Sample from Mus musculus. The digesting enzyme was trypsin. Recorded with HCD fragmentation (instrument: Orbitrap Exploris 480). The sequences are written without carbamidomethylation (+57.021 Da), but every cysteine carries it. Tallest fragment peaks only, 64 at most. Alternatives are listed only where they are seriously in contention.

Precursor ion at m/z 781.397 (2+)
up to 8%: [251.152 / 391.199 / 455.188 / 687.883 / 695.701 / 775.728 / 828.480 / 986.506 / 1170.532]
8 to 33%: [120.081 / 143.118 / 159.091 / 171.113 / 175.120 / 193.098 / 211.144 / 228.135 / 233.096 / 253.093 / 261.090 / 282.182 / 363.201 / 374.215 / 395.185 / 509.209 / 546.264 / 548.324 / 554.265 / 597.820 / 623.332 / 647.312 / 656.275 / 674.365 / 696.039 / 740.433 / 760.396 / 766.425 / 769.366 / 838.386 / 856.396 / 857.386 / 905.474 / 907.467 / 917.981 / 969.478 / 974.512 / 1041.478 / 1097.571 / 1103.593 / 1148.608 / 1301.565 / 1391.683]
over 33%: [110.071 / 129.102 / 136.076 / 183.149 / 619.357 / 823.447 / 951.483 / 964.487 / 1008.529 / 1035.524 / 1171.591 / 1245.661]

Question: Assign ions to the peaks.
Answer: 175.120 -> y1, 619.357 -> y5, 766.425 -> y6, 823.447 -> y7, 1008.529 -> y9, 1171.591 -> y10, 1391.683 -> y12, 171.113 -> b2, 228.135 -> b3, 391.199 -> b4, 554.265 -> b5, 143.118 -> a2, 363.201 -> a4, 120.081 -> Imm-F, 136.076 -> Imm-Y

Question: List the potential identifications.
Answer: AVGYYGQGFPSFLR (99%)

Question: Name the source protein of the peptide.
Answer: Dedicator of cytokinesis protein 1 (Dock1, Q8BUR4), residues 1340 to 1353; it is shared, with other genes numbering 2.

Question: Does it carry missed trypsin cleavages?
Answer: No site was missed.

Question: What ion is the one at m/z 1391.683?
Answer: Peak at m/z 1391.683, assigned y12: the last 12 residues (GYYGQGFPSFLR), charge 1+.

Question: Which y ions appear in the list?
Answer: y1, y5, y6, y7, y9, y10 and y12.